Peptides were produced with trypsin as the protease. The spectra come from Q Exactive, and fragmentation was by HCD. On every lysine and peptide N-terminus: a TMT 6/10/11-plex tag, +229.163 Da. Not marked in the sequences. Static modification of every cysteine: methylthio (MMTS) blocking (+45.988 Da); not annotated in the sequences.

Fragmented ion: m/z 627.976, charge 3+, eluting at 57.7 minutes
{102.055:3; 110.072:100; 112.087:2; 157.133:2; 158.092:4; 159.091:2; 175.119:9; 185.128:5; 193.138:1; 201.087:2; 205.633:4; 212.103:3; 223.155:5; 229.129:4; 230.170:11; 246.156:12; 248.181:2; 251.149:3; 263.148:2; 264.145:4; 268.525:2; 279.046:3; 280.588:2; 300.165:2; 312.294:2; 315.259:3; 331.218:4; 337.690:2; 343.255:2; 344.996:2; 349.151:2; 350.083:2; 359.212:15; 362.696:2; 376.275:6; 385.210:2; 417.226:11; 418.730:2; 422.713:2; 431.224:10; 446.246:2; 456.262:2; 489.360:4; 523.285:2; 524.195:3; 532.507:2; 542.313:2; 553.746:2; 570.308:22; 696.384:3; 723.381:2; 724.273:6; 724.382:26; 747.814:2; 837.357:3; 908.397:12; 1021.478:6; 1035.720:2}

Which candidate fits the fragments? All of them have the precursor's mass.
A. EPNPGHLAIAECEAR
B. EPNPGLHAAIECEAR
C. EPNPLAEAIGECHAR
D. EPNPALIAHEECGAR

A, that is, EPNPGHLAIAECEAR.

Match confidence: confident
Ion assignments: immonium E = 102.06; immonium H = 110.07; immonium R-NH3 = 112.09; int LA-CO = 157.13; y1-NH3 = 158.09; y1 = 175.12; int LA = 185.13; int AE = 201.09; int PN = 212.10; int HL-CO = 223.16; y2-NH3 = 229.13; intact tag = 230.17; y2 = 246.16; int HL = 251.15; int EC = 279.05; a1 = 331.22; int AEC = 350.08; b1 = 359.21; int AIAE = 385.21; b6-NH3++ = 422.71; b6++ = 431.22; b2 = 456.26; b8++ = 523.29; y4 = 524.20; a3 = 542.31; b3 = 570.31; a5 = 696.38; y6 = 724.27; b5 = 724.38; y7 = 837.36; y8 = 908.40; y9 = 1021.48